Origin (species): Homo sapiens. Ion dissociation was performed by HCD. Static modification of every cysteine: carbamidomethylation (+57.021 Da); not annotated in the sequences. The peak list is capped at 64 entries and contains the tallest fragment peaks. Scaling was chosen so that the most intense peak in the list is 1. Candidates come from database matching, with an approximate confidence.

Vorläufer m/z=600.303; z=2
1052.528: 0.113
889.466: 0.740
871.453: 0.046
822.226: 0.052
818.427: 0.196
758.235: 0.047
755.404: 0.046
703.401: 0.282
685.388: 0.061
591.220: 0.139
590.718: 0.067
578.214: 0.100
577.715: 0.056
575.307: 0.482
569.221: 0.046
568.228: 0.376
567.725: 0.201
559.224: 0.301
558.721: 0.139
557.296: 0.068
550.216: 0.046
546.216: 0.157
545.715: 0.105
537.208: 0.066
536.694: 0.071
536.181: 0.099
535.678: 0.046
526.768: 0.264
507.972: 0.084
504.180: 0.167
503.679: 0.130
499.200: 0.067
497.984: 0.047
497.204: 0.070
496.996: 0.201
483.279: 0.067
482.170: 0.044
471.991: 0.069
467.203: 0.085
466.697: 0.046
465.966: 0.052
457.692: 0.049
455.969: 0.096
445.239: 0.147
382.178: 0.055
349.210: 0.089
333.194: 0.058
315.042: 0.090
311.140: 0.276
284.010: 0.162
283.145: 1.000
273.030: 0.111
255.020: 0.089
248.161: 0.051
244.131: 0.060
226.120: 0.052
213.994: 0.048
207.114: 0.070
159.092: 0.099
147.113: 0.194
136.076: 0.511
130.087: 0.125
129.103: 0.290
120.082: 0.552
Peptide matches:
1. FYADKPETTK, confident
Modified residues: none | Calculated monoisotopic mass: 1198.5870 Da | Bonds covered: 8 of 9 | Species: Homo sapiens
Peaks accounted for: 283.145 is a2 | 889.466 is y8 | 120.082 is Imm-F | 136.076 is Imm-Y | 575.307 is y5 | 129.103 is y1-H2O | 703.401 is y6 | 311.140 is b2 | 526.768 is y9++ | 818.427 is y7 | 147.113 is y1 | 445.239 is y8++ | 130.087 is y1-NH3 | 1052.528 is y9 | 349.210 is y3 | 497.204 is b4 | 557.296 is y5-H2O | 685.388 is y6-H2O | 244.131 is internal DK | 382.178 is b3 | 248.161 is y2 | 871.453 is y8-H2O